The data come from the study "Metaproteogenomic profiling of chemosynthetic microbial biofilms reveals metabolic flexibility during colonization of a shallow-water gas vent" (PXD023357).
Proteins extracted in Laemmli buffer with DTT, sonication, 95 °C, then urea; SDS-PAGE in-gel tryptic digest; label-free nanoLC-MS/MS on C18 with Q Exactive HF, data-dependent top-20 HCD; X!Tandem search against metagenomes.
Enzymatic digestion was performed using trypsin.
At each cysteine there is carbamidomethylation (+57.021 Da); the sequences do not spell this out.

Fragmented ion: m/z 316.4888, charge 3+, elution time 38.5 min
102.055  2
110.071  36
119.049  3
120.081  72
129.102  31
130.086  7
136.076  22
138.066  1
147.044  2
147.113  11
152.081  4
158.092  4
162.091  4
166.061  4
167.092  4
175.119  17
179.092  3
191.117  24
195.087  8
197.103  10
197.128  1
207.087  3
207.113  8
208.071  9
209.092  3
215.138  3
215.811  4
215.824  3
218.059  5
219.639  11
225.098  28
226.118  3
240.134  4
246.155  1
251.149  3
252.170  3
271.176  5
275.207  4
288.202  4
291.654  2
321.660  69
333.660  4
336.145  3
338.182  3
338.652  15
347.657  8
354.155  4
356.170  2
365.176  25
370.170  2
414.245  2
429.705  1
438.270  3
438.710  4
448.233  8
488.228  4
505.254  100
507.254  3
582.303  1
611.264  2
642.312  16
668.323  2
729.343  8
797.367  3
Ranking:
#1 AFSHGCIR (high, 99%)
Modified residues: only the fixed ones
Theoretical neutral mass: 946.4443 Da
Mass error: +0.3 ppm
Explained intensity: 69%
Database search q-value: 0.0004
Precursor neutral mass: 946.445 Da
Stretches of unproven order: none
What each peak is: 505.254 (y4), 120.081 (imm(F)), 321.660 (y5++), 110.071 (imm(H)), 225.098 (int(SH)), 365.176 (y6++), 191.117 (a2), 175.119 (y1), 642.312 (y5), 197.103 (int(SH-CO)), 195.087 (int(HG)), 448.233 (y3), 729.343 (y6), 218.059 (int(GC)), 271.176 (y2-NH3), 167.092 (int(HG-CO)), 438.710 (y7++), 488.228 (y4-NH3), 288.202 (y2), 158.092 (y1-NH3), 207.087 (int(SH-H2O)), 356.170 (y6-H2O++), 429.705 (y7-H2O++)